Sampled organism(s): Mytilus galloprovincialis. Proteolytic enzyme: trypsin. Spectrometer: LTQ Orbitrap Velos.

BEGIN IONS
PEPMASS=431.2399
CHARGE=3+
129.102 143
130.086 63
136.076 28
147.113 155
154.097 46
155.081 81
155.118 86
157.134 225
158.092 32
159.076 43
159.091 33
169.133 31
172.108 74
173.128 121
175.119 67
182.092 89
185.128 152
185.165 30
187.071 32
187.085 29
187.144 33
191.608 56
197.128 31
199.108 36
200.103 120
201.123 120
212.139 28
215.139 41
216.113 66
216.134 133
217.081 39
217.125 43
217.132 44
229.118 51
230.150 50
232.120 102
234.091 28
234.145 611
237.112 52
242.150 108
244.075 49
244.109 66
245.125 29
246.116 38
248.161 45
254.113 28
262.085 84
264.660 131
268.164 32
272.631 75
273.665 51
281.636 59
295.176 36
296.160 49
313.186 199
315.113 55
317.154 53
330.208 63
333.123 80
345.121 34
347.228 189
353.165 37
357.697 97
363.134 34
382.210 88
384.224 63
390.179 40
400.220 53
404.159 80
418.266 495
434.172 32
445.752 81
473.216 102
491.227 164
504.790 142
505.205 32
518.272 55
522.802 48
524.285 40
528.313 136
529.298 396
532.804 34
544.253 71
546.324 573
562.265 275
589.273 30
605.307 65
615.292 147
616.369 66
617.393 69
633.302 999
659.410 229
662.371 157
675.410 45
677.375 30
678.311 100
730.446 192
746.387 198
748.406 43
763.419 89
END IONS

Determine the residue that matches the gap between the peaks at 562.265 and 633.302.
That is a gap of 71.037, so it matches alanine (A) (residue mass 71.037).

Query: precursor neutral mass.
Multiplying (m/z − 1.00728) by 3 gives a neutral mass of 1290.698 Da.

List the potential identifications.
KTC[Carbamidomethyl]TAAIQAISK (99%)

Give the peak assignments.
y1 = 147.113, y2 = 234.145, y3 = 347.228, y4 = 418.266, y5 = 546.324, y5(2+) = 273.665, y6 = 659.410, y6(2+) = 330.208, y7 = 730.446, b2 = 230.150, b3 = 390.179, b4 = 491.227, b4(2+) = 246.116, b5 = 562.265, b5(2+) = 281.636, b6 = 633.302, b6(2+) = 317.154, b7 = 746.387, y1-H2O = 129.102, y1-NH3 = 130.086, y2-H2O = 216.134, y4-NH3(2+) = 201.123, y5-H2O = 528.313, y5-NH3 = 529.298, y5-H2O(2+) = 264.660, b2-H2O = 212.139, b4-H2O = 473.216, b4-H2O(2+) = 237.112, b5-H2O = 544.253, b5-H2O(2+) = 272.631, b6-H2O = 615.292, a6 = 605.307, int(AI-CO) = 157.134, int(QA-CO) = 172.108, int(AI) = 185.128, int(QA) = 200.103, int(TC[Carbamidomethyl]-CO) = 234.091, int(IQ) = 242.150, int(TC[Carbamidomethyl]-H2O) = 244.075, int(TC[Carbamidomethyl]) = 262.085, int(AIQ) = 313.186, int(C[Carbamidomethyl]TA-H2O) = 315.113, int(C[Carbamidomethyl]TA) = 333.123, int(TC[Carbamidomethyl]T-H2O) = 345.121, int(TC[Carbamidomethyl]T) = 363.134, int(AAIQ) = 384.224, int(QAIS) = 400.220, int(C[Carbamidomethyl]TAA) = 404.159, int(TC[Carbamidomethyl]TA) = 434.172

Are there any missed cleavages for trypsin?
Uncut after K1; total 1.

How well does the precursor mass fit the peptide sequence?
theoretical_mz=431.2395; error=+1.0 ppm.